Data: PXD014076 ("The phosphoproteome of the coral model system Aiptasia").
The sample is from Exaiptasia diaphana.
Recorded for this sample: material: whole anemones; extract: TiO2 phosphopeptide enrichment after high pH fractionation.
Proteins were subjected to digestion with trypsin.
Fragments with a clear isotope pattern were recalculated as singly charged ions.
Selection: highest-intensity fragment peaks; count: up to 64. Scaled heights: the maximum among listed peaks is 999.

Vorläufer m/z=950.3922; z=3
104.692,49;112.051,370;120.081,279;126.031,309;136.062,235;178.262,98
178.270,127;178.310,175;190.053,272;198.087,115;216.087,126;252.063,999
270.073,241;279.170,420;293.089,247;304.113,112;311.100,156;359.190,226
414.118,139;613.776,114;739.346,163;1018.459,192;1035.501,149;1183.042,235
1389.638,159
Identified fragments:
* 120.081 = immonium F
* 190.053 = b1
* 359.190 = y3
* 739.346 = y7
* 1183.042 = y22(2+)
* 1389.638 = y13
Hits:
  (+42.01)-M(+15.99)NT(+79.97)PDTSNNSFLFTSESVGEGHPDK | tentative
Observed mass: 2848.155 Da